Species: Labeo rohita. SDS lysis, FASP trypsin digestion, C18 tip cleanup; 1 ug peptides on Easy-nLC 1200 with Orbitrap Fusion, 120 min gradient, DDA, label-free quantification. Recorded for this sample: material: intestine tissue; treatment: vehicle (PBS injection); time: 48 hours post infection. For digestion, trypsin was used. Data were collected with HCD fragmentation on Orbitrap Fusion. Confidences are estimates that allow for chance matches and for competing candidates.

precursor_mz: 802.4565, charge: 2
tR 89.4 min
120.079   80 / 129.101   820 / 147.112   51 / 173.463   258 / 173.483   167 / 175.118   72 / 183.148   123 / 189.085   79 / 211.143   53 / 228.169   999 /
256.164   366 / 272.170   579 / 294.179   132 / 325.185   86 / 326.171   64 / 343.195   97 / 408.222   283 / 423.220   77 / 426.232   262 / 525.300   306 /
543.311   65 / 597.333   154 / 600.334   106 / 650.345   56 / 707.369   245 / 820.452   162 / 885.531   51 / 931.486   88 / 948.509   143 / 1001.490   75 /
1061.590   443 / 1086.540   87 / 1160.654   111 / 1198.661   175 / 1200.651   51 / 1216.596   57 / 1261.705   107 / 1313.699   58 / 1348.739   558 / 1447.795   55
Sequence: (cam)-VVSTVLQLGNIEFK, probability 0.80
Precursor neutral mass: 1602.898 Da
Peak identities: 228.169 -> a2 | 129.101 -> a1 | 1348.739 -> y12 | 1061.590 -> y9 | 256.164 -> b2 | 525.300 -> b5-18 | 426.232 -> b4-18 | 707.369 -> y6 | 820.452 -> y7 | 948.509 -> y8 | 294.179 -> y2 | 1160.654 -> y10 | 1261.705 -> y11 | 343.195 -> b3 | 931.486 -> y8-17 | 325.185 -> b3-18 | 120.079 -> imm(F) | 189.085 -> int. ST | 423.220 -> y3 | 543.311 -> b5 | 650.345 -> y5 | 1447.795 -> y13 | 147.112 -> y1